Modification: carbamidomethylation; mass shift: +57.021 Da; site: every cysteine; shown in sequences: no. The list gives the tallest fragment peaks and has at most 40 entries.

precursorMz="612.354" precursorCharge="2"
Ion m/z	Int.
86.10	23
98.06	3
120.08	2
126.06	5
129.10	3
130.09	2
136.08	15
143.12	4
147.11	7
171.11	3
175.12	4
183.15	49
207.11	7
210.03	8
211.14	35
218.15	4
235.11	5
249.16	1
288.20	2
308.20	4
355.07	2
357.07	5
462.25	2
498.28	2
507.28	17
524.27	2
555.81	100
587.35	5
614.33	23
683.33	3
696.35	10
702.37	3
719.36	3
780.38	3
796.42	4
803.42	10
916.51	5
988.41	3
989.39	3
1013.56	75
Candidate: LPPLTDQQIAK (high, 99%)
Modifications: none | Monoisotopic mass: 1222.6921 Da | Bond coverage: 8 of 10 | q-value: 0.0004 | Protein: Ribulose bisphosphate carboxylase small subunit (cbbS, P54206) | Location: 16-26 | Species: Synechocystis sp.
Peak annotations:
y10++: 555.81
y9: 1013.56
a2: 183.15
b2: 211.14
Imm-L/I: 86.10
y9++: 507.28
y7: 803.42
y1: 147.11
y5: 587.35
y8: 916.51
b3: 308.20
y2: 218.15
y1-H2O: 129.10
PLTDQQ internal: 683.33
y6: 702.37
y9-H2O++: 498.28
PPLTD internal: 524.27
y1-NH3: 130.09

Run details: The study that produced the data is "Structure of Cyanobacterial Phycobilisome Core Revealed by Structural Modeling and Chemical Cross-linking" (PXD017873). Origin (species): Synechocystis sp. PCC 6803 substr. GT-S. Experimental condition: treatment: BS3 chemical cross-linking. The sample was digested using trypsin. Mass spectrometer: Q Exactive HF.